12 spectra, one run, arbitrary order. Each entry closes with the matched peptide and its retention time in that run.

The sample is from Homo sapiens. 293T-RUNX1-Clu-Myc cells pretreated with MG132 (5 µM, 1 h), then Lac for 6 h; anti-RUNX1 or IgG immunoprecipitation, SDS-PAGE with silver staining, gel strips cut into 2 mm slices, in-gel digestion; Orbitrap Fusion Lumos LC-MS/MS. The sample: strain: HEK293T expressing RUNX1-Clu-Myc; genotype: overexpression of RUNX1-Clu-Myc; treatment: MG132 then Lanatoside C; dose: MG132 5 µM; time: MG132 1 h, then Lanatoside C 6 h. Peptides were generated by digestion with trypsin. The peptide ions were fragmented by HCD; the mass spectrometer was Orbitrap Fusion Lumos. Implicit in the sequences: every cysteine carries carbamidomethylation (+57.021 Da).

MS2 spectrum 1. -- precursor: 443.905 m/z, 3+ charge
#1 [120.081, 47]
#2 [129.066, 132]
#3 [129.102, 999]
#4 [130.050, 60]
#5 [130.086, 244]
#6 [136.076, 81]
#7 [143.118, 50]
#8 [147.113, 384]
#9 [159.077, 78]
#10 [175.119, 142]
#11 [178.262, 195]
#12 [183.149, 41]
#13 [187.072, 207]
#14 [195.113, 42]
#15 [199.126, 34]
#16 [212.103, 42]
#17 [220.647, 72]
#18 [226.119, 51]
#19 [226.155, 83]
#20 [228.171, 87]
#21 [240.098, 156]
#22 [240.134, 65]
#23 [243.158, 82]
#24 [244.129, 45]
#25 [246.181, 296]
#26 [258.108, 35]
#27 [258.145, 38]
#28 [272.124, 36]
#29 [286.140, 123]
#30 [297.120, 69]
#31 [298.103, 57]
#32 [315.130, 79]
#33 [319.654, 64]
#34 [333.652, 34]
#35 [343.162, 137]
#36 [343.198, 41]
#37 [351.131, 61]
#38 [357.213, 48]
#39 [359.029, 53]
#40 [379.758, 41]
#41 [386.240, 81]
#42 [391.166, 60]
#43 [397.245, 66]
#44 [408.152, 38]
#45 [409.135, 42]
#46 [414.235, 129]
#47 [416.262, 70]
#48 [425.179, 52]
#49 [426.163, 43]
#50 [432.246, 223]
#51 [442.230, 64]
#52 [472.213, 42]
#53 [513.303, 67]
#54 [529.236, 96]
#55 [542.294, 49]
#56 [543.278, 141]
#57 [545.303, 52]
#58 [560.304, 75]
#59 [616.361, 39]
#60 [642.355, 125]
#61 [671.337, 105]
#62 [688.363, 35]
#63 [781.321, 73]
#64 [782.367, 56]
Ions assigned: y1-H2O = 129.102, y1-NH3 = 130.086, y1 = 147.113, b2 = 228.171, y2 = 246.181, internal DAV = 286.140, internal QGE-H2O = 297.120, internal QGE = 315.130, b3 = 343.198, y3-H2O = 357.213, a4 = 386.240, b4 = 414.235, y4 = 432.246, b5 = 513.303, y5-H2O = 542.294, y5-NH3 = 543.278, y5 = 560.304, y6-NH3 = 671.337, y6 = 688.363
Leading candidate: VKDAVEQQGEVK (almost certain)
tR = 14.9 min

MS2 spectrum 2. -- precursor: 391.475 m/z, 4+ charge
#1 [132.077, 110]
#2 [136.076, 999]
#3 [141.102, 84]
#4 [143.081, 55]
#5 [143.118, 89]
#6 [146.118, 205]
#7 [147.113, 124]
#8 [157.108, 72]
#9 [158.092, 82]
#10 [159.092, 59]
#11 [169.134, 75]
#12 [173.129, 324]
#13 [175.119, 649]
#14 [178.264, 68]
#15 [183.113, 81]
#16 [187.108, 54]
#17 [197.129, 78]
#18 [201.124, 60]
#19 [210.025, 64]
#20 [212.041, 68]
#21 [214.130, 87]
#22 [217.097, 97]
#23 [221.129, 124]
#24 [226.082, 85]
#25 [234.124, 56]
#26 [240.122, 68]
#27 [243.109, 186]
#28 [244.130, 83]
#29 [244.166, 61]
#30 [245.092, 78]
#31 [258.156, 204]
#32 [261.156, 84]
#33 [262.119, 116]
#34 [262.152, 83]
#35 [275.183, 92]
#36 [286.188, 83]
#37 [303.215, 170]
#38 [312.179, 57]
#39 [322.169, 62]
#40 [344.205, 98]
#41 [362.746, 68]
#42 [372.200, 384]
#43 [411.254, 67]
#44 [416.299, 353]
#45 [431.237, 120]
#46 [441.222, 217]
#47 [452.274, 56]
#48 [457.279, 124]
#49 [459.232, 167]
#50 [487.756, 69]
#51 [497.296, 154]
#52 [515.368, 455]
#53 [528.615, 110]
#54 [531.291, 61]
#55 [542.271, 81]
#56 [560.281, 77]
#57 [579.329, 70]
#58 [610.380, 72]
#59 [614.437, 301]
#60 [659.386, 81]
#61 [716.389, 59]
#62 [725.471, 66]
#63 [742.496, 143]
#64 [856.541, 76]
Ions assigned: y1-H2O = 157.108, y1-NH3 = 158.092, y1 = 175.119, internal FN-CO = 234.124, internal NQ = 243.109, b2 = 258.156, internal FN = 262.119, y7 3+ = 286.188, y2 = 303.215, a3 = 344.205, b3 = 372.200, y3 = 416.299, a4 = 431.237, b4-H2O = 441.222, b4 = 459.232, y4 = 515.368, b5-H2O = 542.271, b5 = 560.281, y5 = 614.437, y6-NH3 = 725.471, y6 = 742.496, y7 = 856.541
Leading candidate: RTNSTFNQVVLKR (almost certain)
tR = 21.0 min

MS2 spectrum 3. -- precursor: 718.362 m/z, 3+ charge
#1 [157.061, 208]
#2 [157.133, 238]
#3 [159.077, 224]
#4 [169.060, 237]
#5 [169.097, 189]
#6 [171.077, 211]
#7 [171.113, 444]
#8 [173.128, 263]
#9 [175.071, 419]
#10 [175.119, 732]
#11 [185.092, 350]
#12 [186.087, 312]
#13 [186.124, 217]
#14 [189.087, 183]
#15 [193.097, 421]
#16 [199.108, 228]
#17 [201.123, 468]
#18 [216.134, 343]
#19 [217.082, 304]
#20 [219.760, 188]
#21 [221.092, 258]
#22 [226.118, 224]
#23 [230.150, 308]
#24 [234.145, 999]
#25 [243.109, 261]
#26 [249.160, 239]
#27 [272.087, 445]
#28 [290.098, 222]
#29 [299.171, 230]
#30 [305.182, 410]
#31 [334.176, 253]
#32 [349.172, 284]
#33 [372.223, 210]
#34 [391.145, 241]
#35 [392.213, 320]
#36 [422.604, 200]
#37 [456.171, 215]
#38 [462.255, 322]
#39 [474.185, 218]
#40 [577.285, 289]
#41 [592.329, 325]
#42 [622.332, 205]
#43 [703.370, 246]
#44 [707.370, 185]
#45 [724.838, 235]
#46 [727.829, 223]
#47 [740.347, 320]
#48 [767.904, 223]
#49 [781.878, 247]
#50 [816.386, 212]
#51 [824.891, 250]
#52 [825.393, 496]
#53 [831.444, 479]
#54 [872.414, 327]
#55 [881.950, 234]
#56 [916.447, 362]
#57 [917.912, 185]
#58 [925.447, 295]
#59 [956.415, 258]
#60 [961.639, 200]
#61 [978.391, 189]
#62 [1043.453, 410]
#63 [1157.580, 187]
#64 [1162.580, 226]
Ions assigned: b2-H2O = 157.061, b2 = 175.071, y2-H2O = 216.134, y2 = 234.145, b3-H2O = 272.087, b3 = 290.098, y3 = 305.182, b4 = 391.145, y4 = 392.213, b5-H2O = 474.185, y6 = 592.329, b13 2+ = 724.838, b15-NH3 2+ = 816.386, b15 2+ = 824.891, b15 2+ iso1 = 825.393, y15 2+ = 831.444, b17-NH3 2+ = 916.447
Leading candidate: SSDTTKESRPPDFISISASK (almost certain)
tR = 29.9 min

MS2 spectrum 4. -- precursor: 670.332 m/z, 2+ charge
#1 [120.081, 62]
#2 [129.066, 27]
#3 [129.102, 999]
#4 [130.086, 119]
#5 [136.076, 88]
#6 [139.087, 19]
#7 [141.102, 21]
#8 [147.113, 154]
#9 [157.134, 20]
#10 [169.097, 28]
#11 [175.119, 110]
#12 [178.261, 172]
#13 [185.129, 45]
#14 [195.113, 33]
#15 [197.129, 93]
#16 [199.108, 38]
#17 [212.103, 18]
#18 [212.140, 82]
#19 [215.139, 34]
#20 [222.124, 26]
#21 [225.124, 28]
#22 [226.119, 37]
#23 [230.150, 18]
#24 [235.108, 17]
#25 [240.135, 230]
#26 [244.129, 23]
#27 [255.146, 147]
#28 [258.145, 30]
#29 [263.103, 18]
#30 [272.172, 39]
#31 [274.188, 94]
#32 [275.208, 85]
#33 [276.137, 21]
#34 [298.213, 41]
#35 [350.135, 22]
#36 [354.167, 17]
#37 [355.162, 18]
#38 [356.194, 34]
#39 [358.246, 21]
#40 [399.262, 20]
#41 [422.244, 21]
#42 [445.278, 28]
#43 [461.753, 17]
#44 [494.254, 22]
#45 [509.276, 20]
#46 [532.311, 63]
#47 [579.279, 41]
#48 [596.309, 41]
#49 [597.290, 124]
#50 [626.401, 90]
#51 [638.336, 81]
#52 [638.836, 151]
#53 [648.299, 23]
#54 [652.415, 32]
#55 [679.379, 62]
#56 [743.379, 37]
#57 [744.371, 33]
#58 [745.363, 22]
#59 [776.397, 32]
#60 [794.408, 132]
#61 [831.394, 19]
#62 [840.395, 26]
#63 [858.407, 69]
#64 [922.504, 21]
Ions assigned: F immonium = 120.081, y1-H2O = 129.102, y1-NH3 = 130.086, y1 = 147.113, a2 = 197.129, b2 = 225.124, y2 = 275.208, internal DFS = 350.135, b3 = 354.167, y3-CH4SO = 358.246, y3 = 422.244, y4-CH4SO = 445.278, y4 = 509.276, y5-CH4SO = 532.311, b5-H2O = 579.279, y5 = 596.309, b5 = 597.290, precursor-CH4SO 2+ = 638.336, y6-CH4SO = 679.379, y6 = 743.379, y7-CH4SO = 794.408, b7 = 831.394, y7-H2O = 840.395, y7 = 858.407, y8-CH4SO = 922.504
Leading candidate: [-17.0265]-QLEKDFSSM[+15.9949]KK (almost certain)
tR = 22.3 min

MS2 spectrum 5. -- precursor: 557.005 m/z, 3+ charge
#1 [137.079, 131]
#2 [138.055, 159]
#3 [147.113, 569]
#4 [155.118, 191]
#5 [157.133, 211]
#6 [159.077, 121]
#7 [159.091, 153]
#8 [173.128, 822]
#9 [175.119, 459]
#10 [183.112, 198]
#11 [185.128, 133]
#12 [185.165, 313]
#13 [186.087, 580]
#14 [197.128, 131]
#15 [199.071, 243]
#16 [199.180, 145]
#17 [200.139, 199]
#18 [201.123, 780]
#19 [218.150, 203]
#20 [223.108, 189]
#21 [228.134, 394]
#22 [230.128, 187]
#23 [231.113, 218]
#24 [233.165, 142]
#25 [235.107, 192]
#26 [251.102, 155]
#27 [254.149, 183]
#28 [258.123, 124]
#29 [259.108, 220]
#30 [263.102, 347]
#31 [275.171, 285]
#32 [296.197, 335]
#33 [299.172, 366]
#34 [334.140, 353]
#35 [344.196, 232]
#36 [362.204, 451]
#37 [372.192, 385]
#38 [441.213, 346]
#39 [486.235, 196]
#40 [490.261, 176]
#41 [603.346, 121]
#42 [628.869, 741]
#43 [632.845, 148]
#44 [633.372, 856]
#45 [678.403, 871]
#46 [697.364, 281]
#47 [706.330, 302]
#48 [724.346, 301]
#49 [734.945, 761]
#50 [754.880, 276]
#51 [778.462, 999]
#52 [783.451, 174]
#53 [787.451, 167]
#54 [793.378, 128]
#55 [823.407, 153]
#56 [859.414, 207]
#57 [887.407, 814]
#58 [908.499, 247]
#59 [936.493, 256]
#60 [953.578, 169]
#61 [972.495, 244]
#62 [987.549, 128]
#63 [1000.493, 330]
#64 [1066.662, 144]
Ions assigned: y1 = 147.113, a2 = 173.128, b2-H2O = 183.112, y2-H2O = 200.139, b2 = 201.123, y2 = 218.150, y3 = 275.171, b3-H2O = 296.197, y4-H2O = 344.196, y4 = 362.204, y5 = 490.261, y6 = 603.346, y12 2+ = 628.869, y13 2+ = 678.403, y14 2+ = 734.945, y15 2+ = 778.462, b9 = 953.578, y10 = 987.549, b10 = 1066.662
Leading candidate: LSLVIRSPSLLQSGAK (almost certain)
tR = 39.0 min

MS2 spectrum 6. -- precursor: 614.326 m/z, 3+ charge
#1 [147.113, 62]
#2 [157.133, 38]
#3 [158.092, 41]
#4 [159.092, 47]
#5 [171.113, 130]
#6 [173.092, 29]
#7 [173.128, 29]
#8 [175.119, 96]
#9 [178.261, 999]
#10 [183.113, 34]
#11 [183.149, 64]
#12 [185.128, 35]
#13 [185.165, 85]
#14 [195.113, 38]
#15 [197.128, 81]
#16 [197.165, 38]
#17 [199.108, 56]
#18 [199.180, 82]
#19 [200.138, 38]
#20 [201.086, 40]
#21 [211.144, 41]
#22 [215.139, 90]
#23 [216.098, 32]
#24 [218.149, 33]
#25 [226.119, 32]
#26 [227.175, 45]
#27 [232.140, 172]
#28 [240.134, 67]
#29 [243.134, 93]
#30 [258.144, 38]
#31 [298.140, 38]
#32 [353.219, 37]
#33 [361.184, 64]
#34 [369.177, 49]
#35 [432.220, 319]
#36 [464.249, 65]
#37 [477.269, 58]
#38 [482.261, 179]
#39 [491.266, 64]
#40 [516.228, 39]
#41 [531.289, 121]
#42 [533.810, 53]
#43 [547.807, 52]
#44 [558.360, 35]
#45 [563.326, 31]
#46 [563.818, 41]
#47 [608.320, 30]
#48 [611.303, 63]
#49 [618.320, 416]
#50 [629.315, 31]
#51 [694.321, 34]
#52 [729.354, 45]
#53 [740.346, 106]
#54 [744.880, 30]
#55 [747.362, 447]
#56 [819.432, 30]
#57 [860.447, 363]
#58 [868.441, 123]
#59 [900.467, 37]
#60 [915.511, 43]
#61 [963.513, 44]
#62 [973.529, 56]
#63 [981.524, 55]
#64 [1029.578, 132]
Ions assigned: y1-NH3 = 158.092, internal VA = 171.113, internal AE-CO = 173.092, y1 = 175.119, a2 = 197.128, internal IL-CO = 199.180, internal AE = 201.086, internal LE-CO = 215.139, internal IL = 227.175, y2 = 232.140, internal KE-H2O = 240.134, internal LE = 243.134, internal KE = 258.144, b3 = 353.219, y3 = 361.184, y4 = 432.220, b4-H2O = 464.249, b4 = 482.261, b8 2+ = 491.266, internal KEEE = 516.228, y5 = 531.289, b9 2+ = 547.807, precursor-H2O 3+ = 608.320, b5 = 611.303, y6 = 618.320, y7-H2O = 729.354, b6 = 740.346, y13 2+ = 744.880, y7 = 747.362, y8 = 860.447, b7 = 868.441, b8-H2O = 963.513, y9 = 973.529, b8 = 981.524
Leading candidate: [-17.0265]-QLKEEEKILESVAEGR (almost certain)
tR = 44.1 min

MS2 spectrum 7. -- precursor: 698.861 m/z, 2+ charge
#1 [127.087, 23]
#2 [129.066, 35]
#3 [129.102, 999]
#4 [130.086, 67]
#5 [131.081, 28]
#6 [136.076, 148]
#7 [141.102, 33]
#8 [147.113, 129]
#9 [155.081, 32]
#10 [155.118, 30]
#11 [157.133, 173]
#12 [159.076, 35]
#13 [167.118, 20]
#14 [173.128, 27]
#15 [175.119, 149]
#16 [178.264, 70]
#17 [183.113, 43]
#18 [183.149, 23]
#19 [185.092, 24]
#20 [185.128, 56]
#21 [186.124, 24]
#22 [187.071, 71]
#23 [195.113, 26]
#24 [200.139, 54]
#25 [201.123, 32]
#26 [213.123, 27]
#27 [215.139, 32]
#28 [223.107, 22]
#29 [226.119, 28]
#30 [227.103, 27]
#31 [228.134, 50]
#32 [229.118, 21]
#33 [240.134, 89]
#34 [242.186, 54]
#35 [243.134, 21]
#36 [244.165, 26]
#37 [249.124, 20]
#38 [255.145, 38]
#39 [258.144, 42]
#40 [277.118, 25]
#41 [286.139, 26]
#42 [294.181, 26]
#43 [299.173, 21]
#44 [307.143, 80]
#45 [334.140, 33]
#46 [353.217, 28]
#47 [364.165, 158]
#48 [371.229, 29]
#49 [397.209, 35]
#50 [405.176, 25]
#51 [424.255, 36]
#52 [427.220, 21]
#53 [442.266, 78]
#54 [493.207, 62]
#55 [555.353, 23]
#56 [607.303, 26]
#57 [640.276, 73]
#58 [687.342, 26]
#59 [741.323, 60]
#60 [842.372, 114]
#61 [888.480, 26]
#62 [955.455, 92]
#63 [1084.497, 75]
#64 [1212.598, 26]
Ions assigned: y1-H2O = 129.102, y1-NH3 = 130.086, y1 = 147.113, a2 = 157.133, b2-H2O = 167.118, b2 = 185.128, y2 = 307.143, internal FEG = 334.140, internal LKE-H2O = 353.217, y3 = 364.165, internal LKE = 371.229, b4-H2O = 424.255, b4 = 442.266, y4 = 493.207, b5 = 555.353, y5 = 640.276, y6 = 741.323, y7 = 842.372, y8 = 955.455, y9 = 1084.497, y10 = 1212.598
Leading candidate: ALKEITTFEGCK (almost certain)
tR = 26.7 min

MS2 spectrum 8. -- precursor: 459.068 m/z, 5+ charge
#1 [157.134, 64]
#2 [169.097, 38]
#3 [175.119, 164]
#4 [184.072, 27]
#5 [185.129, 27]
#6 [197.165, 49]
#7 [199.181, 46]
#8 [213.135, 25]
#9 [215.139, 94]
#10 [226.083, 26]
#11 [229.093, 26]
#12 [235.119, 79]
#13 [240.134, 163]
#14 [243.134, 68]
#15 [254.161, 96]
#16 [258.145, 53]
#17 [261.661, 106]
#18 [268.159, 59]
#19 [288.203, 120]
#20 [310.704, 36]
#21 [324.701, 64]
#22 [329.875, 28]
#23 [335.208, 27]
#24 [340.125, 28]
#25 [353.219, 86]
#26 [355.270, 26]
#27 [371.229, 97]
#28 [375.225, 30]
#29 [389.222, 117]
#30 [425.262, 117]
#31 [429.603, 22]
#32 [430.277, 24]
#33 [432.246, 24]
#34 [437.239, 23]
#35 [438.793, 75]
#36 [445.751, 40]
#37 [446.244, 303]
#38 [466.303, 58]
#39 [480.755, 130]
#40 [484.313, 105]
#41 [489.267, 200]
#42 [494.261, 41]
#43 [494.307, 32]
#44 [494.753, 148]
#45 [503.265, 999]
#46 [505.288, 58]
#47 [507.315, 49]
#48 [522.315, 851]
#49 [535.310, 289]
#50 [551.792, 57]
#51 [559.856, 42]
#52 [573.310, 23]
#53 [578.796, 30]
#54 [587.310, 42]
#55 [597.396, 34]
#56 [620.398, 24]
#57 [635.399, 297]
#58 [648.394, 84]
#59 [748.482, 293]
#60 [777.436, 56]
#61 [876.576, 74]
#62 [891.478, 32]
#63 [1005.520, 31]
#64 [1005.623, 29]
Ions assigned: a2 = 157.134, internal PA = 169.097, y1 = 175.119, b2 = 185.129, y3 2+ = 213.135, internal LE-CO = 215.139, internal NN = 229.093, internal PH = 235.119, internal EK-H2O = 240.134, internal LE = 243.134, internal EK = 258.145, y4 2+ = 261.661, b5 2+ = 268.159, y2 = 288.203, b6 2+ = 324.701, internal LEK-H2O = 353.219, internal KLL = 355.270, internal LEK = 371.229, b7 2+ = 389.222, y3 = 425.262, y11 3+ = 429.603, y7-NH3 2+ = 430.277, b8-H2O 2+ = 437.239, y7 2+ = 438.793, b8 2+ = 446.244, internal LEKL = 484.313, b9-H2O 2+ = 494.261, y8-H2O 2+ = 494.307, b9-NH3 2+ = 494.753, b9 2+ = 503.265, y4-NH3 = 505.288, a5 = 507.315, y4 = 522.315, b5 = 535.310, b10 2+ = 551.792, y9 2+ = 559.856, b11-NH3 2+ = 578.796, b11 2+ = 587.310, a6 = 620.398, y5 = 635.399, b6 = 648.394, y6 = 748.482, b7 = 777.436, y7 = 876.576, b8 = 891.478, b9 = 1005.520, y8 = 1005.623
Leading candidate: AIRGHLENNPALEKLLPHIR (almost certain)
tR = 34.9 min

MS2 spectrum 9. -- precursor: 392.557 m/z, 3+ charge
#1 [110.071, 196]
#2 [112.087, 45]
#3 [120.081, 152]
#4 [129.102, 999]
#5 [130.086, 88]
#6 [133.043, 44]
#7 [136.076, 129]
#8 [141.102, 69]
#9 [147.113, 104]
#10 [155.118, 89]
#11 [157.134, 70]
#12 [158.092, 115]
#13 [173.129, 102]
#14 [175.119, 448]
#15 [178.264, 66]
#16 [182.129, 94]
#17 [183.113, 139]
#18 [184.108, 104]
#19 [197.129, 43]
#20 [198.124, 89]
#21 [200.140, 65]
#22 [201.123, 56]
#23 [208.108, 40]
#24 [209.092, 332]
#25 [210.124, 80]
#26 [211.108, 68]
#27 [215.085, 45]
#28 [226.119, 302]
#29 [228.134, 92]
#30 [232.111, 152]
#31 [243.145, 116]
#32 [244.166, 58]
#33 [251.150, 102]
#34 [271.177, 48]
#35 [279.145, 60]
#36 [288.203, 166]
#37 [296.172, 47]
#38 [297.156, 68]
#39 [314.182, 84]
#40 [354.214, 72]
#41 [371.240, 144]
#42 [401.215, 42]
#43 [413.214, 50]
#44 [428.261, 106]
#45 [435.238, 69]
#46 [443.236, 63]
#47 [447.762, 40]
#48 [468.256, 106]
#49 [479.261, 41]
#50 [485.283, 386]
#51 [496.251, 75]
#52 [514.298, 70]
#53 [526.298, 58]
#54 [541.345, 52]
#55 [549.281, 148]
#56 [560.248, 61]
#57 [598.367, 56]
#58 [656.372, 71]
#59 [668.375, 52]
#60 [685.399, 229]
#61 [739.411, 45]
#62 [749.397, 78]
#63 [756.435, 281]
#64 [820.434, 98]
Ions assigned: R-NH3 immonium = 112.087, y1-NH3 = 158.092, y1 = 175.119, a2 = 200.140, b2-H2O = 210.124, b2-NH3 = 211.108, b2 = 228.134, y2-NH3 = 271.177, y2 = 288.203, internal NKA = 314.182, y3-CH4SO = 371.240, internal NKAS = 401.215, y3 = 435.238, y4-CH4SO = 485.283, b5 = 514.298, y4 = 549.281, y5-CH4SO = 598.367, y6-CH4SO = 685.399, y6 = 749.397, y7-CH4SO = 756.435, y7 = 820.434
Leading candidate: LNKASINM[+15.9949]LR (almost certain)
tR = 19.4 min

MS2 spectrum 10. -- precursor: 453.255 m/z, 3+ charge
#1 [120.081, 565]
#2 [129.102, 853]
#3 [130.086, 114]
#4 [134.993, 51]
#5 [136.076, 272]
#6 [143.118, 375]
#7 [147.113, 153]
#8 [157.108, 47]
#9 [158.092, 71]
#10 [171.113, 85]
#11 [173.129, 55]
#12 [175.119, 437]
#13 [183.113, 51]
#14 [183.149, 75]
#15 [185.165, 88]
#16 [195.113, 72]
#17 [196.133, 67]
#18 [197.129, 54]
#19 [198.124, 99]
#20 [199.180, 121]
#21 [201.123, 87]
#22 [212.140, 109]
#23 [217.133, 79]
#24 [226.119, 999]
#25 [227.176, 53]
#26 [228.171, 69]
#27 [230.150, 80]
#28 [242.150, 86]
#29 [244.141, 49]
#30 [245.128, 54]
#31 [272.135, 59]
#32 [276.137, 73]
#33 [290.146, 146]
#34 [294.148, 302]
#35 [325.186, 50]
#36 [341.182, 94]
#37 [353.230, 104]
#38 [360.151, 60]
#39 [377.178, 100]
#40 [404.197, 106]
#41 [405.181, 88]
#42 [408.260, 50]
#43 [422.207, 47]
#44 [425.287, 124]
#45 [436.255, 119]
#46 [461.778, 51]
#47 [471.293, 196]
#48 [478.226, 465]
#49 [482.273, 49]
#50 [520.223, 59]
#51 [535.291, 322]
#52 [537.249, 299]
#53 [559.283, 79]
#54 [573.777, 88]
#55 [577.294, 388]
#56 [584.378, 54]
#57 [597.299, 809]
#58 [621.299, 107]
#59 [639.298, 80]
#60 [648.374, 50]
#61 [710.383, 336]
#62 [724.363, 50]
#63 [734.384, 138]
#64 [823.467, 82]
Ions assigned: y1-H2O = 129.102, y1-NH3 = 130.086, y1 = 147.113, y2-CH4SO = 230.150, y2-H2O = 276.137, b5-H2O 2+ = 290.146, y2 = 294.148, b3 = 353.230, y3-H2O = 404.197, y3-NH3 = 405.181, y3 = 422.207, y4-CH4SO = 471.293, b4 = 482.273, y4 = 535.291, y5-CH4SO = 584.378, b5 = 597.299, y5 = 648.374, b6 = 710.383, b7 = 823.467
Leading candidate: RPVEDLILQM[+15.9949]K (almost certain)
tR = 31.3 min

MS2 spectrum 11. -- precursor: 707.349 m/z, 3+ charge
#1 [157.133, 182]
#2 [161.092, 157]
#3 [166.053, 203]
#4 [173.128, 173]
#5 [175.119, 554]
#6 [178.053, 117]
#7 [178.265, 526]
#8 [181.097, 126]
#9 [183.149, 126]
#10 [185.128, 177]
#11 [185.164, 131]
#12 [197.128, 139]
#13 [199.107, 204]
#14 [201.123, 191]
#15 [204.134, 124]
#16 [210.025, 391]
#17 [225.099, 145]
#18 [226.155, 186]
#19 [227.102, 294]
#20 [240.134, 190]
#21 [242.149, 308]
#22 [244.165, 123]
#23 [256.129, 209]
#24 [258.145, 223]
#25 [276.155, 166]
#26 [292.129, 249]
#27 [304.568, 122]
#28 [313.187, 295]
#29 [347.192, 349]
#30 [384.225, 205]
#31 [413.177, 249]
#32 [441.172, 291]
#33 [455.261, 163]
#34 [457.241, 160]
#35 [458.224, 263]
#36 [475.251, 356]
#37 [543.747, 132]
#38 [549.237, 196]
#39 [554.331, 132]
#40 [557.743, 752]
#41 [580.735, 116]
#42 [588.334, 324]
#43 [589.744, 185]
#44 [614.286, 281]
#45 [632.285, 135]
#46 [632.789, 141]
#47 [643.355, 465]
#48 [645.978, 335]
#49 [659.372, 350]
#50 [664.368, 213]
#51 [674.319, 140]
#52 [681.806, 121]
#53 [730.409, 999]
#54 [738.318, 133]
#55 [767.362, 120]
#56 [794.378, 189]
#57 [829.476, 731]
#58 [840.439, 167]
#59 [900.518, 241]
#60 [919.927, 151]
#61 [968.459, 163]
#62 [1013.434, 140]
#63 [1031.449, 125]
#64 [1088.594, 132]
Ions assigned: a2 = 161.092, internal VAA = 242.149, y2-H2O = 258.145, y2 = 276.155, internal AIQ = 313.187, y3 = 347.192, internal AAIQ = 384.225, a4 = 413.177, b4 = 441.172, y4-H2O = 457.241, y4-NH3 = 458.224, y4 = 475.251, b10-H2O 2+ = 580.735, y5 = 588.334, b10 2+ = 589.744, y6 = 659.372, y7 = 730.409, y8 = 829.476, y15 2+ = 840.439, b9-H2O = 1013.434, b9 = 1031.449
Leading candidate: STDHPKYSDM[+15.9949]IVAAIQAEK (almost certain)
tR = 32.7 min

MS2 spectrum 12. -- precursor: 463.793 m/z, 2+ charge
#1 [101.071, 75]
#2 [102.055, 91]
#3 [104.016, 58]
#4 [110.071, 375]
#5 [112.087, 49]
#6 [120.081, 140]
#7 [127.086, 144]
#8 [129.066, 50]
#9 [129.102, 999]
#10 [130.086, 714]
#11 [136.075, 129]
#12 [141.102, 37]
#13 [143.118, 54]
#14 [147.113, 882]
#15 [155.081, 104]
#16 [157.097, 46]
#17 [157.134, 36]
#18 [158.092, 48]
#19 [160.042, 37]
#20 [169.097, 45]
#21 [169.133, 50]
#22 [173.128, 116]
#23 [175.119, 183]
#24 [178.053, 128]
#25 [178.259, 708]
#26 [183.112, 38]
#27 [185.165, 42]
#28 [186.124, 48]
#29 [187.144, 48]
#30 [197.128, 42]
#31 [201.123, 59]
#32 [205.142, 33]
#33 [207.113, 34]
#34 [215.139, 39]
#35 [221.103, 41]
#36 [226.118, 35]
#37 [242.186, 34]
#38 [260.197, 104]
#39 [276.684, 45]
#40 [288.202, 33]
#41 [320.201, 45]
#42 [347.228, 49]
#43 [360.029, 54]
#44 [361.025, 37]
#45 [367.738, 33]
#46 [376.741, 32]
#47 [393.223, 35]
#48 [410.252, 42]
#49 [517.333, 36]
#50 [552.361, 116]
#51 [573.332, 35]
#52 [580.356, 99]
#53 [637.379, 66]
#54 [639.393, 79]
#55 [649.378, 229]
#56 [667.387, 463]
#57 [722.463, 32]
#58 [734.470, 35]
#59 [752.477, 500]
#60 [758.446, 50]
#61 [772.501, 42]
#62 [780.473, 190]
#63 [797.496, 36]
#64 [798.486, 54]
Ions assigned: R-NH3 immonium = 112.087, a2 = 127.086, y1-H2O = 129.102, y1-NH3 = 130.086, y1 = 147.113, b2 = 155.081, y2-H2O = 242.186, y2 = 260.197, y3 = 347.228, b4-NH3 = 393.223, b4 = 410.252, y5 = 517.333, a6 = 552.361, b6 = 580.356, a7 = 639.393, b7-H2O = 649.378, b7 = 667.387, a8 = 752.477, y7 = 772.501, b8 = 780.473
Leading candidate: GPVRGISIK (almost certain)
tR = 21.0 min